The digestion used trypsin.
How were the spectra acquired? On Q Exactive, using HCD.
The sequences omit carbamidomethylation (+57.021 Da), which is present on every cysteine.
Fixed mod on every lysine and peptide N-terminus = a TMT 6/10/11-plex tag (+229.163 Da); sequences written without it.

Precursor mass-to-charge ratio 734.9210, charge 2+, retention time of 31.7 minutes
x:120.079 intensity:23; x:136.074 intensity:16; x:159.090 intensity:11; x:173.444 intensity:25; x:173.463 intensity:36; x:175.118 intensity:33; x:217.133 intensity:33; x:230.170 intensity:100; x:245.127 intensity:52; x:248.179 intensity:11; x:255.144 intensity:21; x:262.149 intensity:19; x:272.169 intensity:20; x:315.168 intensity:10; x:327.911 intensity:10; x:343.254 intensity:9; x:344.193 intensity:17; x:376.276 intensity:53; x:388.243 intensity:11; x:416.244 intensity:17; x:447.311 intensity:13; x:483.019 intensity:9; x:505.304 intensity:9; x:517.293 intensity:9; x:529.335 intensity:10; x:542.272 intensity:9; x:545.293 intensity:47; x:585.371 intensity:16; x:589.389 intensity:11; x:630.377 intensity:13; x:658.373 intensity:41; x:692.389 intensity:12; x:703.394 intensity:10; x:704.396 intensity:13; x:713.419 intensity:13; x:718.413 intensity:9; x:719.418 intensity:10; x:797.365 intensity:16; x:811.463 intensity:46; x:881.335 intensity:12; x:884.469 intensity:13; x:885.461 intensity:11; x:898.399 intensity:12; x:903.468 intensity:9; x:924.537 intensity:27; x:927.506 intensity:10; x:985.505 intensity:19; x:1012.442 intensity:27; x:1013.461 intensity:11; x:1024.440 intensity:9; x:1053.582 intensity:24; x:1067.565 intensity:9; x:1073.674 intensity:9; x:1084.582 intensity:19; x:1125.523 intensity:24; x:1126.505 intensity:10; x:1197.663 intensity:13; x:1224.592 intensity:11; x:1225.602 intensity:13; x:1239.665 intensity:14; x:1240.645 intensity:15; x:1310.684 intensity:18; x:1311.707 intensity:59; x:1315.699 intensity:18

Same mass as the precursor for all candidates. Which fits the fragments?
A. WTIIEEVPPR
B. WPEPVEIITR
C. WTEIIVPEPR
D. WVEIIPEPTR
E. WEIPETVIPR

Answer: E

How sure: 99%
Peak assignments: 159.090 (imm. W) | 175.118 (y1) | 230.170 (cleaved tag) | 255.144 (y2-NH3) | 272.169 (y2) | 416.244 (b1) | 517.293 (a2) | 545.293 (b2) | 585.371 (y5) | 630.377 (a3) | 658.373 (b3) | 811.463 (y7) | 884.469 (b5) | 924.537 (y8) | 985.505 (b6) | 1053.582 (y9) | 1084.582 (b7) | 1197.663 (b8)